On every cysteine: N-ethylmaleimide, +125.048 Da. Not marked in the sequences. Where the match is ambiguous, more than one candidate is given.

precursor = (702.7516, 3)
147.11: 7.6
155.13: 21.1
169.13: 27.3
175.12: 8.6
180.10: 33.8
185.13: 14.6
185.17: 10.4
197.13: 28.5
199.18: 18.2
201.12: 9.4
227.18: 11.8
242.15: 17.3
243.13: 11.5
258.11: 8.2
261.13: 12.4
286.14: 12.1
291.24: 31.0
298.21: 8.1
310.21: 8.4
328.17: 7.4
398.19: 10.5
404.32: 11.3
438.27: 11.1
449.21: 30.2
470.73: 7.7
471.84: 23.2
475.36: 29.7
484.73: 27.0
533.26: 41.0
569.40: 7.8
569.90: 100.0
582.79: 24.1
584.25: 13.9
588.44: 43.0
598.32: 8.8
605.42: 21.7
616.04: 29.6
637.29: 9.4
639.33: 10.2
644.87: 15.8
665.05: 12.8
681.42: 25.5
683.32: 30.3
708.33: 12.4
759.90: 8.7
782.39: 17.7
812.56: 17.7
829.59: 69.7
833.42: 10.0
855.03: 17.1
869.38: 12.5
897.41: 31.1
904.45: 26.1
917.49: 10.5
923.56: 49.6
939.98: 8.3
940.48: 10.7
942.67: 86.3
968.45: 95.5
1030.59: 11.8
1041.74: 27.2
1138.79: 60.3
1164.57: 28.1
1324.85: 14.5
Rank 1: IM[Oxidation]HGEVVDAPVLQILAIK[Label:13C(6)15N(2)]K[Label:13C(6)15N(2)]
Estimated confidence: very high, 99%
Modified residues: oxidation on M2, a heavy SILAC label on K18 and a heavy SILAC label on K19
Elemental formula: C83[13C]12H164N20[15N]4O26S
Matched intensity: 84%
Bond coverage: 16 of 18
Species: Drosophila melanogaster
Neutral mass: 2105.233 Da
Order taken from the database: G4-E5, Q13-I14
Assigned peaks:
569.90	y10²⁺
968.45	b9
942.67	y8
829.59	y7
1138.79	y10
923.56	y17²⁺
588.44	y5
533.26	b10²⁺
897.41	b8
291.24	y2
683.32	b6
449.21	b8²⁺
475.36	y4
616.04	y17³⁺
197.13	b2-CH4SO
1164.57	b11
1041.74	y9
484.73	b9²⁺
904.45	b9-CH4SO
681.42	precursor-CH4SO³⁺
582.79	b11²⁺
471.84	y8²⁺
605.42	y11²⁺
155.13	y1
199.18	int. IL-CO
812.56	y7-NH3
782.39	b7
242.15	int. LQ
855.03	y16²⁺
185.13	int. LA
1324.85	y12
584.25	b5
665.05	y18³⁺
261.13	b2
286.14	int. GEV
227.18	int. IL
404.32	y3
438.27	int. PVLQ
398.19	b3
639.33	b12²⁺
833.42	b8-CH4SO
759.90	b14²⁺
310.21	int. PVL
298.21	int. ILA

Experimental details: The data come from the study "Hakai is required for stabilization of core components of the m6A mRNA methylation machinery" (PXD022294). The analysed material came from Drosophila melanogaster. Experimental condition: strain: S2R+; material: cells; silac mix: Hakai knockdown (heavy) vs lacZ control knockdown (light), forward. Proteolysis: trypsin. Mass spectrometer: Q Exactive Plus. Fragmentation method: HCD.